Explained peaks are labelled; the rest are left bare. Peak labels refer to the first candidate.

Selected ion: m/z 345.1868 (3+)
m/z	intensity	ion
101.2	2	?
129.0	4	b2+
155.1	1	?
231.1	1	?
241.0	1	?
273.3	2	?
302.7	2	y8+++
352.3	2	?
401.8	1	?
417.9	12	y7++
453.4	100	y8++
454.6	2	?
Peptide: GAAMIRTKGE
Assignment confidence: 0.90
Not ruled out: none in contention
PTMs: none | Elemental formula: C42H76N14O14S | Precursor mass error: -0.0 ppm | Cleavages seen: 2 of 9 | Protein: Probable pyridoxal 5'-phosphate synthase subunit PDX1 (snz1, O14027) | Protein positions: 144-153 | Order not fixed by the main ion series: G1-A2, M4-E10

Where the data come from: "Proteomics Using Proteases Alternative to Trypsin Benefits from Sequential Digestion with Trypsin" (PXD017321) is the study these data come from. Species of origin: Schizosaccharomyces pombe OY26. The sample: strain: oy26; material: whole cell lysate; extract: in-gel digest with GluC. Cleaved with Glu-C. Fragmentation by CID; spectra measured on LTQ Orbitrap Elite. Fragment tolerance: 0.5 m/z.